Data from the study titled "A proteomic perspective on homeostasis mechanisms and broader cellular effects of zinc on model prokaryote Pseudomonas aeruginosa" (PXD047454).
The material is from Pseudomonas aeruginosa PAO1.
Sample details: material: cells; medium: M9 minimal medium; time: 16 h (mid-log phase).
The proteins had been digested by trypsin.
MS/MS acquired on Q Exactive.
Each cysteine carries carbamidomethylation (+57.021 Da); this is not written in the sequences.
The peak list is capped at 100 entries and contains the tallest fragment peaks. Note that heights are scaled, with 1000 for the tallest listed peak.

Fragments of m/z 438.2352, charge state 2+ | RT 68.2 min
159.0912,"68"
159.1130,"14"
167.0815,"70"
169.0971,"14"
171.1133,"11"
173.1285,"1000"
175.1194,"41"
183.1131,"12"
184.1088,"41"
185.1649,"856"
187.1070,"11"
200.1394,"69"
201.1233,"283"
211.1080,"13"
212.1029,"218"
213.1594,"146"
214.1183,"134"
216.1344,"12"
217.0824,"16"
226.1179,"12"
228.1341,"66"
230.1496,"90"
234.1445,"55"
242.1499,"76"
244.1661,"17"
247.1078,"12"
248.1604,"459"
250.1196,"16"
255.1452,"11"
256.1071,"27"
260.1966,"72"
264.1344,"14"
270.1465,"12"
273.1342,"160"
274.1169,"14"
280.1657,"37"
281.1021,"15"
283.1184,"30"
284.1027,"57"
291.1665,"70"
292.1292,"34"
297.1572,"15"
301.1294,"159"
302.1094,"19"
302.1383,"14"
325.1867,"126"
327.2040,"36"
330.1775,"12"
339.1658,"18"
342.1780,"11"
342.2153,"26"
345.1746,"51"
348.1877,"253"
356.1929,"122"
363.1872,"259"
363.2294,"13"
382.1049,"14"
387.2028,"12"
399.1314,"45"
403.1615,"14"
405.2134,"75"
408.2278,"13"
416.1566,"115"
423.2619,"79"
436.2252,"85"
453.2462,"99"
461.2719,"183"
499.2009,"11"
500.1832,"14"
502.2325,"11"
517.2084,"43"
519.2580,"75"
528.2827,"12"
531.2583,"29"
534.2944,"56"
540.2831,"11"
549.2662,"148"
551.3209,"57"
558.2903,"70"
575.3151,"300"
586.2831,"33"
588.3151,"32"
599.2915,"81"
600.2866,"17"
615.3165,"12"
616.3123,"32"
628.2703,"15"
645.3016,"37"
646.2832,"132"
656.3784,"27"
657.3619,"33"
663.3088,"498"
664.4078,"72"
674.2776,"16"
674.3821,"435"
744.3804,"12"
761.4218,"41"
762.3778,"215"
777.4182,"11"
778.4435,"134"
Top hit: LVNWDTK [0.99]
Mods: none; Elemental formula: C40H62N10O12; Monoisotopic mass: 874.4549 Da; Precursor error: +1.1 ppm; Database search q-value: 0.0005; Protein match: Valine--tRNA ligase (valS, Q9HXH0); Location: 169-175; Taxon: Pseudomonas aeruginosa
Labelled peaks: a(2) (185.1649) | y(5) (663.3088) | y(2) (248.1604) | y(3) (363.1872) | y(6) (762.3778) | y(4) (549.2662) | b(2) (213.1594) | y(5)-NH3 (646.2832) | internal NWD (416.1566) | y(2)-H2O (230.1496) | imm(W) (159.0912) | y(3)-H2O (345.1746) | y(5)-H2O (645.3016) | b(3) (327.2040) | y(4)-H2O (531.2583) | internal WDT (403.1615)